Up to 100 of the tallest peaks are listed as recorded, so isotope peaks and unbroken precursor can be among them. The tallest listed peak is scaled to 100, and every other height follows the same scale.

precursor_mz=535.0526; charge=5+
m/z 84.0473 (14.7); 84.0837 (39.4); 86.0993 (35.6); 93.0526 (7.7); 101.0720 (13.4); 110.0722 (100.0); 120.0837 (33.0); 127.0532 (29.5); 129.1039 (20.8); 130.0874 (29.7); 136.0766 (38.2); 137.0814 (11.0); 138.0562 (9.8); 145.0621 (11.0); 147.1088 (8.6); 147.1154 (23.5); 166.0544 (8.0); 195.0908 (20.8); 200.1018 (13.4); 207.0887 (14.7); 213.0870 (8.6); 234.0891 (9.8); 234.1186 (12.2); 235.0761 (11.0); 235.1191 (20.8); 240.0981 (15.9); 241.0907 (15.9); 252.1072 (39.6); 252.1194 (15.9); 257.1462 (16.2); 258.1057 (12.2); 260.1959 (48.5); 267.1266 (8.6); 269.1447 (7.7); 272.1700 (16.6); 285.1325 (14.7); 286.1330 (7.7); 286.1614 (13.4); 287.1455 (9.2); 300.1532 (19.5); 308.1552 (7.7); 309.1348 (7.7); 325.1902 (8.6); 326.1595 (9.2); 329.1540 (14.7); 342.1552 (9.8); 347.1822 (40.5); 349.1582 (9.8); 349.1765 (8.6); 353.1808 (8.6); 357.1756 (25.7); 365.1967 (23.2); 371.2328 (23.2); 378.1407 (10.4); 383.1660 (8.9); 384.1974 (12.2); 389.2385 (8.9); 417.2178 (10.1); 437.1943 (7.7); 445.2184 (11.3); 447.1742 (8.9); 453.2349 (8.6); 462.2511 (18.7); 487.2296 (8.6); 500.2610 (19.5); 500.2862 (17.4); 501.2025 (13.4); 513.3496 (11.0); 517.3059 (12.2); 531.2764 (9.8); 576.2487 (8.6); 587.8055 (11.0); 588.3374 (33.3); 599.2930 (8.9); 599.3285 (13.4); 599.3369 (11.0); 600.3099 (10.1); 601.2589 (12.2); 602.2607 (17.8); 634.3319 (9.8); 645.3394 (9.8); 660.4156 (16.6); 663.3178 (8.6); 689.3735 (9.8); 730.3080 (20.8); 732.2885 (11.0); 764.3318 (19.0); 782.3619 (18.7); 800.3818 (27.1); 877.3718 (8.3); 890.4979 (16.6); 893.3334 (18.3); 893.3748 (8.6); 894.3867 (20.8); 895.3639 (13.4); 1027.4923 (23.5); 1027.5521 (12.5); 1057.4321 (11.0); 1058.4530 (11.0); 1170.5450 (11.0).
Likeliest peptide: HNLPHNSLNFVFHGGS[Phospho]GSTAQEIK
Confidence: medium, 70%
Close rivals: HNLPHNSLNFVFHGGSGS[Phospho]TAQEIK (very low, 20%); HNLPHNS[Phospho]LNFVFHGGSGSTAQEIK (very low, 10%)
Organism: Escherichia coli
Observed mass: 2670.227 Da
Identified fragments under the best match: 147.1154 -> y1 | 260.1959 -> y2 | 389.2385 -> y3 | 517.3059 -> y4 | 588.3374 -> y5 | 689.3735 -> y6 | 417.2178 -> y8++ | 1057.4321 -> y10 | 252.1072 -> b2 | 365.1967 -> b3 | 462.2511 -> b4 | 599.2930 -> b5 | 300.1532 -> b5++ | 357.1756 -> b6++ | 800.3818 -> b7 | 1027.4923 -> b9 | 130.0874 -> y1-NH3 | 371.2328 -> y3-H2O | 500.2610 -> y4-NH3 | 286.1614 -> y5-NH3++ | 347.1822 -> b3-H2O | 445.2184 -> b4-NH3 | 782.3619 -> b7-H2O | 342.1552 -> int FHG | 349.1582 -> int PHN | 663.3178 -> int PHNSLN | 86.0993 -> L/I immonium | 101.0720 -> Q immonium | 110.0722 -> H immonium | 120.0837 -> F immonium

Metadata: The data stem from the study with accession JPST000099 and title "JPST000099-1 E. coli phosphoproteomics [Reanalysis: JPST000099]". The sample was prepared from Escherichia coli. Experimental condition: extract: phosphopeptide enrichment. The digestion used trypsin. Mass spectrometer used: TripleTOF 5600.